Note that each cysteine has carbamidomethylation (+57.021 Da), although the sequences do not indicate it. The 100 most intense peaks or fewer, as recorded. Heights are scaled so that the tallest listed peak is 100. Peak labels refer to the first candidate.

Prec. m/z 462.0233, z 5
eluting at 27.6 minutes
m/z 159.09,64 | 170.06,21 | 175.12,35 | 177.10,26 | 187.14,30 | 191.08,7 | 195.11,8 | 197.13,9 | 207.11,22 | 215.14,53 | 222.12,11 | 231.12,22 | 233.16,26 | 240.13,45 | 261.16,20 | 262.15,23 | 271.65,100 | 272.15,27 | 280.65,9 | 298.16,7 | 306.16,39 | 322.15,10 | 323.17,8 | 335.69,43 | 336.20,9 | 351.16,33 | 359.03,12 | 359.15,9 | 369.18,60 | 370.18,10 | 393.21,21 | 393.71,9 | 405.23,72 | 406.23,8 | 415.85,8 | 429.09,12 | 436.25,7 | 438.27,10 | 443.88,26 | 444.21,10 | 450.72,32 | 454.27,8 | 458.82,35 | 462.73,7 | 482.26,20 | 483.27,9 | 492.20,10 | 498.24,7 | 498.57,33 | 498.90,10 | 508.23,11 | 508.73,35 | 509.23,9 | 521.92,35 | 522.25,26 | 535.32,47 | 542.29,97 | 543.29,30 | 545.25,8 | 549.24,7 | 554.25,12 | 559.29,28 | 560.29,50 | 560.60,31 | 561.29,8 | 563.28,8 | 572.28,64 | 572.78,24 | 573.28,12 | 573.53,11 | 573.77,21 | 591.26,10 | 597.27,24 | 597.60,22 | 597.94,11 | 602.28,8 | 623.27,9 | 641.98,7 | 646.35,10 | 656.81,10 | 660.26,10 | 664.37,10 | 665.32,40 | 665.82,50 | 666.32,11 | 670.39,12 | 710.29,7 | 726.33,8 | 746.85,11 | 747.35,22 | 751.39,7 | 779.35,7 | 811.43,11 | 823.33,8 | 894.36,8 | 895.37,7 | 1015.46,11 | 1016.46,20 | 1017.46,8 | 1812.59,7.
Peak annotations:
159.09 W immonium
175.12 y1
240.13 b2-NH3
271.65 y4++
272.15 y4++ isotope
306.16 y2
335.69 y5++
336.20 y5++ isotope
359.15 int(KDD)
369.18 b3-NH3
370.18 b3-NH3 isotope
393.21 y6++
393.71 y6++ isotope
405.23 y3
406.23 y3 isotope
443.88 y10+++
444.21 y10+++ isotope
450.72 y7++
482.26 b4-NH3
483.27 b4-NH3 isotope
498.24 y11+++
508.23 y8++
521.92 y12+++
522.25 y12+++ isotope
542.29 y4
543.29 y4 isotope
563.28 y9-H2O++
572.28 y9++
572.78 y9++ isotope
573.28 y9++ 2nd isotope
665.32 y10++
665.82 y10++ isotope
666.32 y10++ 2nd isotope
670.39 y5
726.33 b6-NH3
746.85 y11++
1015.46 y8
1016.46 y16-H2O++
Rank 1: QKELEDAYWKDDDKHVMR
Estimated confidence: very high
Molecular formula: C100H152N28O33S
Precursor error: +0.2 ppm
Matched intensity: 53%
Bonds covered: 12 of 17
Protein match: Coiled-coil domain-containing protein 124 (CCDC124, Q96CT7)
Residues: 31-48
Organism: Homo sapiens

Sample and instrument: The origin of the sample is Homo sapiens. Sample conditions: strain: K562; treatment: none (nuclear proteome); extract: nuclear extract, FASP digest; method: label-free, SAX fractionation; fraction: SAX pH 4. Peptides were produced with trypsin as the protease. Spectra were acquired by HCD fragmentation.